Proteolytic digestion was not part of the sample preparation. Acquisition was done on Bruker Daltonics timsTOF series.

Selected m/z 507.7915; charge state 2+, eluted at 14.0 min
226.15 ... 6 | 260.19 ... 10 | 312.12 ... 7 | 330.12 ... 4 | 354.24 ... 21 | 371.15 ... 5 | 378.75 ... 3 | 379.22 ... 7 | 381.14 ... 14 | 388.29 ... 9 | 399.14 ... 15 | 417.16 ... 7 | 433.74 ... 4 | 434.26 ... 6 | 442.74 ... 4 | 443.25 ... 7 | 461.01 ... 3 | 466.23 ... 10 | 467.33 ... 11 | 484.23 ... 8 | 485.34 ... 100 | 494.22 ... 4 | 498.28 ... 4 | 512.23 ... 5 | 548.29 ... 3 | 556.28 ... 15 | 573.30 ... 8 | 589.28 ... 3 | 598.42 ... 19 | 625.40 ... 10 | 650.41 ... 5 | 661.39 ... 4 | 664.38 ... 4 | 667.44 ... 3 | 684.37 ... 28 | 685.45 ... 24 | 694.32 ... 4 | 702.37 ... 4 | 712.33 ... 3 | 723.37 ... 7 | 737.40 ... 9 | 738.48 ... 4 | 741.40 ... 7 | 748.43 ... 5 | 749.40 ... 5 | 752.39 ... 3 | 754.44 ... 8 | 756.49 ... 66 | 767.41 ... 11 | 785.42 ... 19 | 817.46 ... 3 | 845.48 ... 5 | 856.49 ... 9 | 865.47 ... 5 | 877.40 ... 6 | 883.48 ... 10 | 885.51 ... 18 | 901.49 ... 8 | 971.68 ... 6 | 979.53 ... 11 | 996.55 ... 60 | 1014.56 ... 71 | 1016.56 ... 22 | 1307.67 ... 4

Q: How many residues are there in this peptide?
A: It has 9 residues.

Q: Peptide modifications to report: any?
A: None.

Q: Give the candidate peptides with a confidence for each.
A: EEASIPKKL [very strong, 99%]

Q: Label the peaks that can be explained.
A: y4 (485.34), y7 (756.49), y6 (685.45), int PKK (354.24), y5 (598.42), b4-H2O (399.14), y4-H2O (467.33), b8 (883.48), y2 (260.19), y3 (388.29), b4 (417.16), b3-H2O (312.12), int PK (226.15), y8-H2O^2 (434.26), b8-H2O (865.47), b5-H2O (512.23), b3 (330.12), y7-H2O (738.48), y6-H2O (667.44), y7^2 (378.75)

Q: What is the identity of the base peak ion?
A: Assignment for m/z 485.34: y4, i.e. the last 4 residues (PKKL), charge 1+.

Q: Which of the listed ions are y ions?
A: y2, y3, y4, y5, y6 and y7.

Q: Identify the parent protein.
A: Dual specificity protein phosphatase 16 (DUSP16, Q9BY84), residues 463 to 471.

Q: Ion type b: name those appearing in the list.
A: b3, b4 and b8.